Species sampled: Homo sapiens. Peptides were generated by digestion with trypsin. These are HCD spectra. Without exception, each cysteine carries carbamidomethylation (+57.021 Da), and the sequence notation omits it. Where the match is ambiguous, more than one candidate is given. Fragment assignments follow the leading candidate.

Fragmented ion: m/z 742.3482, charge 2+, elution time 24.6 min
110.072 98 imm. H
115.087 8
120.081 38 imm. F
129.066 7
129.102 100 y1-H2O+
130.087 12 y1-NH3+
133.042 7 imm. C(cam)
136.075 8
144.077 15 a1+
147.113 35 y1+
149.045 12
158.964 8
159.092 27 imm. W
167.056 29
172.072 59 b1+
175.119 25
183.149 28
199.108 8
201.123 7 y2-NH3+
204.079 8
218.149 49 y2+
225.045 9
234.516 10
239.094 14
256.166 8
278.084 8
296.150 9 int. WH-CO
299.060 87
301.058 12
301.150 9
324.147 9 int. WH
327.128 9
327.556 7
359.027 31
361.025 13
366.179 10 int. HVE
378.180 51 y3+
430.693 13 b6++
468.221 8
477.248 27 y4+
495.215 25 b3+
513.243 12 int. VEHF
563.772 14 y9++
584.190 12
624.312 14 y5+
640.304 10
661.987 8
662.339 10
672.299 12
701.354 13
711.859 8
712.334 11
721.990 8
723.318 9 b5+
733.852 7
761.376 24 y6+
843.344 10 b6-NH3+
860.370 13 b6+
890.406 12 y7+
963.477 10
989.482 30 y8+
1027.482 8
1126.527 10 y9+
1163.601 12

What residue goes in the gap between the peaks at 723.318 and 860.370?
Observed 137.052, residue mass 137.059, matched to histidine (H).

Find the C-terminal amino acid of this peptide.
It is lysine (K).

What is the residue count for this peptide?
It has 11 residues.

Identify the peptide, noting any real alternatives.
[+43.0058]-QWHVEHFVCAK
Reliability: 0.99